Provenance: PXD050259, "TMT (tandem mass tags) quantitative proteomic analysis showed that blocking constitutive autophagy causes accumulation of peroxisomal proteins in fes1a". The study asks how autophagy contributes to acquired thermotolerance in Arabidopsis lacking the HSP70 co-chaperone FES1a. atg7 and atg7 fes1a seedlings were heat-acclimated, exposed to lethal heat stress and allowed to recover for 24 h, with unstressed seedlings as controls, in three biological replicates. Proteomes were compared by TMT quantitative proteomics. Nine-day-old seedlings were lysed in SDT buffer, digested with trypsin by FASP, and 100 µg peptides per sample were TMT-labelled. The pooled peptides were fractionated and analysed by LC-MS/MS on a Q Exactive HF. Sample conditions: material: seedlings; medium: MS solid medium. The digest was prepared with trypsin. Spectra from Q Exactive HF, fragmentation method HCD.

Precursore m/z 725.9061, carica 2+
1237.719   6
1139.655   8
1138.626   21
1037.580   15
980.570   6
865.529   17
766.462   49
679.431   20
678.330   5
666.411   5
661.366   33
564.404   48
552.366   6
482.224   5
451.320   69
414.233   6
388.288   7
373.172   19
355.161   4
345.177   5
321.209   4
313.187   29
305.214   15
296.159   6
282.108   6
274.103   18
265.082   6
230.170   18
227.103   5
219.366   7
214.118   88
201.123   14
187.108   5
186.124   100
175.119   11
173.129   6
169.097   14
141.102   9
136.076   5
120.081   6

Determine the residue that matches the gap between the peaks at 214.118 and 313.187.
Gap of 99.069 observed, consistent with residue mass 99.068 for valine (V).

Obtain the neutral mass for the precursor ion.
With 1.00728 as the proton mass, (m/z − 1.00728) × 2 = 1449.798 Da.

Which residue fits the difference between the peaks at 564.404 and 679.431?
The distance between the peaks is 115.027, which fits the residue mass of aspartate (D), 115.027.

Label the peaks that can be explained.
* 169.10 = VS-H2O internal
* 173.13 = VT-CO internal
* 186.12 = a2
* 187.11 = VS internal
* 201.12 = VT internal
* 214.12 = b2
* 274.10 = TGD internal
* 296.16 = b3-NH3
* 305.21 = intact tag
* 313.19 = b3
* 373.17 = VTGD internal
* 414.23 = b4
* 451.32 = y1
* 564.40 = y2
* 679.43 = y3
* 766.46 = y4
* 865.53 = y5
* 1037.58 = y7
* 1138.63 = y8

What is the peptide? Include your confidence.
{"NVVTGDVSDLK[+304.2071]": 0.99}

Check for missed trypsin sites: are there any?
There are none.